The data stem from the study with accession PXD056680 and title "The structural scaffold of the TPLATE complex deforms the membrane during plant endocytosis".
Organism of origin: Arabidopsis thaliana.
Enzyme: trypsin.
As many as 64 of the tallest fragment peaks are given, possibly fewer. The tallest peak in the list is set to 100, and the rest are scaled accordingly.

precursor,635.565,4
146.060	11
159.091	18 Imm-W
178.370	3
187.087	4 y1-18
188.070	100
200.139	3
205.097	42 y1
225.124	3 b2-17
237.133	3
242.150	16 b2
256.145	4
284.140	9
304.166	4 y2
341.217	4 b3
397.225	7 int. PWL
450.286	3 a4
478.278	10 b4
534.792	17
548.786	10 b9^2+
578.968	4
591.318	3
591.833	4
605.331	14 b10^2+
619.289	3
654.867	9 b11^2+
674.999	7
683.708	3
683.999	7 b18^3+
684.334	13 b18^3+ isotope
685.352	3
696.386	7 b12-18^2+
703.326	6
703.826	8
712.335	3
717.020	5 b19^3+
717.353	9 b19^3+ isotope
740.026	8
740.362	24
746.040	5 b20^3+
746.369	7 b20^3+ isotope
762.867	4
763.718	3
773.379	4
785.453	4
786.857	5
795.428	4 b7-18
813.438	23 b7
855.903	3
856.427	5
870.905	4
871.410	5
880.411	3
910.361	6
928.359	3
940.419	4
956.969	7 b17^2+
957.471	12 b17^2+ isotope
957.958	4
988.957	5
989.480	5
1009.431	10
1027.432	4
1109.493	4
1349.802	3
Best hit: IQVHPTHPWLVTADDSDHVSVW
Posterior probability: 99%
Formula: C116H167N31O34; Calculated mass: 2538.2292 Da; Bonds covered: 12 of 21; Precursor neutral mass: 2538.231 Da; Cleavage: one end was not made by the enzyme